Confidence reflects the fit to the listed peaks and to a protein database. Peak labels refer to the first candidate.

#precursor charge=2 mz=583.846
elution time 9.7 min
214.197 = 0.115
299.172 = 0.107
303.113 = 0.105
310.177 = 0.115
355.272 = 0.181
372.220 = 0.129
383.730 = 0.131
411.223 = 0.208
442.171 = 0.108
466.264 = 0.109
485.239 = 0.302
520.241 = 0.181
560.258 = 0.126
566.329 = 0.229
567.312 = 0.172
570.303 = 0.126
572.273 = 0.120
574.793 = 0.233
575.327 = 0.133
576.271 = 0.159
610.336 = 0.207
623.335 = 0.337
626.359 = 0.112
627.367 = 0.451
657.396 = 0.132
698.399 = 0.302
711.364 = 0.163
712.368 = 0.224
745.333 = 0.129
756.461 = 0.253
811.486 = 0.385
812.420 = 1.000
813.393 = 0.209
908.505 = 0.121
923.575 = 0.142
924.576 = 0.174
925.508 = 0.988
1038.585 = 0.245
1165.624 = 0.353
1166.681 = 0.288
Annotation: y2 +YK = 310.18 | y3 +T = 411.22 | y5 +GV = 567.31 | y7 +SG = 711.36 | y8 +T = 812.42 | y9 +I = 925.51 | y10 +I = 1038.59 | b3 +KII = 355.27 | b7 = 657.40 | b8 +V = 756.46 | parent-NH3²⁺ = 575.33 | parent = 1166.68
Proposed peptides: {"KIITSGGVTYK": "very strong"}
Modifications: none; Formula: C53H91N13O16; Cleavages seen: 8 of 10; Measured neutral mass: 1165.677 Da; Residues the ladder does not order: S5-G6, Y10-K11

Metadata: Enzyme: trypsin. Data were collected on timsTOF Pro.